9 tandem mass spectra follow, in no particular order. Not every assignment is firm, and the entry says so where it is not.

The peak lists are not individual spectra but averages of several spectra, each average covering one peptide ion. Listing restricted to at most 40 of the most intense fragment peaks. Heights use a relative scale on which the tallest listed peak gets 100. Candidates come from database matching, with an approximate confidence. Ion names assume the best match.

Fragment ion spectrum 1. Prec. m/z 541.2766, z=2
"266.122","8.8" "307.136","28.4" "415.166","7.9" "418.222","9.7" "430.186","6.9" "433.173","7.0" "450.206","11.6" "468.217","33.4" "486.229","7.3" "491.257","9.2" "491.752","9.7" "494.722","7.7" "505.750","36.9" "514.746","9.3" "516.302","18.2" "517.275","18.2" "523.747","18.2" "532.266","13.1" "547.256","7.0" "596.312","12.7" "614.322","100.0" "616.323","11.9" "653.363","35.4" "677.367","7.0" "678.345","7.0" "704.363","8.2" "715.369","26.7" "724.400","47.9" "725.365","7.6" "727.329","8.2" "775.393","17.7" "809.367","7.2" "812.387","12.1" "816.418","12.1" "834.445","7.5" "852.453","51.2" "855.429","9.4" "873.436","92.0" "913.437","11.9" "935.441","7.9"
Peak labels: 266.12 b3+; 307.14 y2+; 450.21 b5-H2O+; 468.22 b5+; 505.75 y9++; 517.28 y4+; 532.27 parent-H2O++; 547.26 b6-H2O+; 614.32 y5+; 715.37 y6+; 775.39 b8+; 816.42 y7+; 855.43 y8-H2O+; 873.44 y8+; 935.44 b9+
Hits:
  AHGTTPPLC[Carbamidomethyl]K	almost certain, 99%
Calculated monoisotopic mass: 1080.5386 Da
Residues whose order the peaks leave open: P7-L8

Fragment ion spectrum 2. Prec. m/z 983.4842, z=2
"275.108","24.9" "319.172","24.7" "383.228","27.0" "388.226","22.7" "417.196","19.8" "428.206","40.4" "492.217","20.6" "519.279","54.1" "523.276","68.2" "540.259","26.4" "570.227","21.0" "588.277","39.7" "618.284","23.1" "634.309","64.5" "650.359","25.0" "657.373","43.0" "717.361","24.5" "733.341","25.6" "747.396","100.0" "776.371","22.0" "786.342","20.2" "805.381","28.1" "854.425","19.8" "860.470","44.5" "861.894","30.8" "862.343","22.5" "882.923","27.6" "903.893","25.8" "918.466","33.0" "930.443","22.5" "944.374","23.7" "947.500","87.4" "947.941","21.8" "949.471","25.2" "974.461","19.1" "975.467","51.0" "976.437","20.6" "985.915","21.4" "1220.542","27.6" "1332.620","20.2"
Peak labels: 319.17 y3+; 417.20 SISE internal; 428.21 b5-H2O+; 519.28 y5+; 634.31 y6+; 747.40 y7+; 860.47 y8+; 930.44 y9-NH3+; 947.50 y9+; 947.94 y18++; 974.46 parent-H2O++; 1332.62 b13+
Hits:
  ASTVSISEDESILDSIGSR	highly likely, 90%
Calculated monoisotopic mass: 1964.9538 Da
Residues whose order the peaks leave open: S2-E10, S15-I16, G17-R19

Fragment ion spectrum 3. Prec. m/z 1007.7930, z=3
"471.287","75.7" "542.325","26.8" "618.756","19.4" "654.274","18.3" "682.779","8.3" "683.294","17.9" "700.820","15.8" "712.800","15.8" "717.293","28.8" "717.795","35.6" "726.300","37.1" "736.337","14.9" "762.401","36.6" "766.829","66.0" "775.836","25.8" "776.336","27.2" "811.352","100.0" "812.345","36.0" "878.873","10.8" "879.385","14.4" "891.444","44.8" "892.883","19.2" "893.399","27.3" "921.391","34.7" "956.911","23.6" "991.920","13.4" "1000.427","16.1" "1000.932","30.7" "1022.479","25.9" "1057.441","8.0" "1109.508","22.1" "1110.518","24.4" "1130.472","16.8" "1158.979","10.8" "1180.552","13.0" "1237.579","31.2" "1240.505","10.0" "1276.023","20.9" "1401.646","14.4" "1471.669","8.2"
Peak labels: 471.29 y5+; 542.33 y6+; 618.76 b13++; 654.27 b14++; 682.78 b15++; 700.82 y14++; 717.29 b16-H2O++; 717.80 b16-H2O++ isotope; 726.30 b16++; 736.34 y15++; 762.40 y8+; 766.83 b17-H2O++; 775.84 b17++; 776.34 b17++ isotope; 811.35 b18++; 891.44 y9+; 892.88 b19++; 893.40 b19++ isotope; 921.39 b20++; 956.91 b21++; 1000.43 b22++; 1000.93 b22++ isotope; 1022.48 y10+; 1109.51 y11+; 1110.52 y11+ isotope; 1130.47 b24++; 1158.98 b25++; 1180.55 y12+; 1237.58 y13+; 1240.51 b26++; 1276.02 b27++; 1471.67 y15+
Hits:
  DADGHGTHTATTAAGSVAYGASMEGYAPGVAK	highly likely, 90%
Calculated monoisotopic mass: 3020.3570 Da
Residues whose order the peaks leave open: D1-A13, P28-K32

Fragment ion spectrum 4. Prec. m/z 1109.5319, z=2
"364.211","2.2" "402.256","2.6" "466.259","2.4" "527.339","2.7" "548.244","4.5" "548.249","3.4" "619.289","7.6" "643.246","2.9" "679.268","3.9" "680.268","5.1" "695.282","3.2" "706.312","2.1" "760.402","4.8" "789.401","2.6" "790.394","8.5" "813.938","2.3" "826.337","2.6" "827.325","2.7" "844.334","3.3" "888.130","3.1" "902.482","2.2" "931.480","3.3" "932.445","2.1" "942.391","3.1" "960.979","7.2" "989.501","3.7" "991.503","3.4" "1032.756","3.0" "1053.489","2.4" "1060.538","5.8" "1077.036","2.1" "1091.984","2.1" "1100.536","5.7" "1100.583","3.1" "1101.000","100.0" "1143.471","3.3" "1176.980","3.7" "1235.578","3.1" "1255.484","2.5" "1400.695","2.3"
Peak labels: 548.25 y4+; 619.29 y5+; 706.31 b13-H2O++; 789.40 y7+; 902.48 y8+; 960.98 y18++; 989.50 y9+; 1060.54 y10+; 1100.54 parent-H2O++; 1101.00 parent-NH3++
Hits:
  C[Carbamidomethyl]HPLGMFDSIASLAVAQNMR	highly likely, 90%
Calculated monoisotopic mass: 2217.0493 Da
Residues whose order the peaks leave open: C1-H2, P3-I10, A14-V15, Q17-R20

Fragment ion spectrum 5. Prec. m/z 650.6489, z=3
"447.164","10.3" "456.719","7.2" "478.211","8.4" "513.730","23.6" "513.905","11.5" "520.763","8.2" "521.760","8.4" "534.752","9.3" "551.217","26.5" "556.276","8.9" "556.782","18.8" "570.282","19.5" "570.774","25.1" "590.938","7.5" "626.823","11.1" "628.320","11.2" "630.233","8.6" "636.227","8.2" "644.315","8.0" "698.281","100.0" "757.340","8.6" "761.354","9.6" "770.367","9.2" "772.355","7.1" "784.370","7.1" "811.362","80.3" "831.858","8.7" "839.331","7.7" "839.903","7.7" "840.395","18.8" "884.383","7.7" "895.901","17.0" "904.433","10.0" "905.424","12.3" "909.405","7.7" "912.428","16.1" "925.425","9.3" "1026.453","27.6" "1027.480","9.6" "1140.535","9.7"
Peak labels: 447.16 y3-NH3+; 456.72 b8++; 513.73 b9++; 551.22 y4+; 570.28 b10++; 570.77 b10++ isotope; 626.82 b11++; 698.28 y5+; 784.37 b7+; 811.36 y6+; 839.90 y13++; 895.90 y14-NH3++; 904.43 y14++; 912.43 b8+; 1026.45 b9+
Hits:
  AAEC[Carbamidomethyl]RPVQNLLFSEC[Carbamidomethyl]R	almost certain, 99%
Calculated monoisotopic mass: 1948.9248 Da
Residues whose order the peaks leave open: C4-V7, S13-R16

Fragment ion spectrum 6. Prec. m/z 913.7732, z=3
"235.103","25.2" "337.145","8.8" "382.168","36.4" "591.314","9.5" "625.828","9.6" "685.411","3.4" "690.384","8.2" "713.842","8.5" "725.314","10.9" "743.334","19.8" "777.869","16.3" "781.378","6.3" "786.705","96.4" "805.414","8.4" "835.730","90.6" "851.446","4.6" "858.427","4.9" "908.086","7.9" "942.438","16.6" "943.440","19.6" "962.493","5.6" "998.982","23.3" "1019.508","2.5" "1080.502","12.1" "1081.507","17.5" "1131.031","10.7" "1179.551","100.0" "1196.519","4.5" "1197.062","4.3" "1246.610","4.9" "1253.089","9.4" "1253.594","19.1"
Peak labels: 235.10 b2+; 382.17 b3+; 591.31 y5+; 690.38 y6+; 713.84 y14++; 725.31 b6-H2O+; 743.33 b6+; 777.87 y16++; 786.71 y23+++; 805.41 y7+; 835.73 y24+++; 908.09 parent-NH3+++; 942.44 y19++; 998.98 y20++; 1019.51 y9+; 1080.50 y21++; 1131.03 y22++; 1179.55 y23++; 1253.09 y24++; 1253.59 y24++ isotope
Hits:
  AYFPTYLDDVGAGHGVGDVDVPGVYR	highly likely, 90%
Calculated monoisotopic mass: 2738.2976 Da
Residues whose order the peaks leave open: A1-Y2, D8-V10, G11-A12, G13-G17, D18-V19, P22-R26

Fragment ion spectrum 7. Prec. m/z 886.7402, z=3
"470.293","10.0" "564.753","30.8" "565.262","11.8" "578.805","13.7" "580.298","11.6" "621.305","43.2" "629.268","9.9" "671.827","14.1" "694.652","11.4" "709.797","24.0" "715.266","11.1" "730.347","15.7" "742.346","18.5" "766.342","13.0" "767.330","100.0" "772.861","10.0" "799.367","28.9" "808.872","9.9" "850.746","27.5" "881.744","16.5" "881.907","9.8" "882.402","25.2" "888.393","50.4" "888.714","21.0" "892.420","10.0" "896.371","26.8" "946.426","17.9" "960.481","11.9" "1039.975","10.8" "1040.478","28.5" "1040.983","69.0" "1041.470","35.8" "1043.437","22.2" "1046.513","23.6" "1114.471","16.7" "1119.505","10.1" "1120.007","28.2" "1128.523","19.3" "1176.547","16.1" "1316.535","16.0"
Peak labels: 564.75 b10++; 565.26 b10++ isotope; 621.31 b11++; 629.27 b5+; 671.83 b12++; 742.35 b6+; 767.33 y7+; 772.86 b14++; 799.37 b15-H2O++; 881.91 b16++; 896.37 y8+; 946.43 b17++; 1043.44 y9+; 1114.47 y10+; 1128.52 b10+; 1316.54 y12+
Hits:
  AYHEQLSVAEITN[Deamidated]SAFEPSSM[Oxidation]MAK	about even, 50%
  AYHEQLSVAEITN[Deamidated]SAFEPSSMM[Oxidation]AK	about even, 40%
Localization is not certain.

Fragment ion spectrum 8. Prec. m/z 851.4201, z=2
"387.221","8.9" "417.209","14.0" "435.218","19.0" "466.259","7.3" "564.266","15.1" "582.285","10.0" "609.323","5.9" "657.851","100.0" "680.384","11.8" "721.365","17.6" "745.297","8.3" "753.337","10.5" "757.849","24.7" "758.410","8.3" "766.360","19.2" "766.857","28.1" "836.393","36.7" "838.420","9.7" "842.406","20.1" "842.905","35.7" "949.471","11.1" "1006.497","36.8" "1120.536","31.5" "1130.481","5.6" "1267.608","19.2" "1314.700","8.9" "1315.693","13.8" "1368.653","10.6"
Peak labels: 417.21 b4-H2O+; 435.22 b4+; 582.29 b5+; 721.37 y7+; 757.85 y14-NH3++; 766.36 y14++; 766.86 y14++ isotope; 836.39 y8+; 842.41 parent-H2O++; 842.91 parent-NH3++; 949.47 y9+; 1006.50 y10+; 1120.54 y11+; 1267.61 y12+; 1368.65 y13+
Hits:
  AVYTFNGIDTDGTVTK	almost certain, 99%
Calculated monoisotopic mass: 1700.8257 Da
Residues whose order the peaks leave open: A1-V2, T10-K16

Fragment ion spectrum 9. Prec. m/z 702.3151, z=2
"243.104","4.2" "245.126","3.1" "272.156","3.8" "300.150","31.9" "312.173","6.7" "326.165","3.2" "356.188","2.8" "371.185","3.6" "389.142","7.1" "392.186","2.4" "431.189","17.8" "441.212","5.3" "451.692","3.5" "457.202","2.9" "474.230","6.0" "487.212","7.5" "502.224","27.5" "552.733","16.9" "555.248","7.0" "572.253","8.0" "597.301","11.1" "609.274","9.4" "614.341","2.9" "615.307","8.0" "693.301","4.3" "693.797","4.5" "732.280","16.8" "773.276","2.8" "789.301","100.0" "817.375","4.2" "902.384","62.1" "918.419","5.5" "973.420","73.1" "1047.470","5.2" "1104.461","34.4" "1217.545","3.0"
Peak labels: 245.13 LM internal; 272.16 a3+; 300.15 b3+; 312.17 y2+; 431.19 b4+; 441.21 y3+; 451.69 y7++; 474.23 a5+; 487.21 y8++; 502.22 b5+; 552.73 y9++; 572.25 y4+; 597.30 b6-H2O+; 609.27 y10++; 615.31 b6+; 693.30 parent-H2O++; 693.80 parent-NH3++; 732.28 y5+; 789.30 y6+; 902.38 y7+; 973.42 y8+; 1104.46 y9+; 1217.55 y10+
Hits:
  DALMALGC[Carbamidomethyl]MEHR	almost certain, 99%
Calculated monoisotopic mass: 1402.6156 Da
Residues whose order the peaks leave open: D1-A2, H11-R12

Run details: Organism(s): Zea mays. Ion dissociation was performed by CID.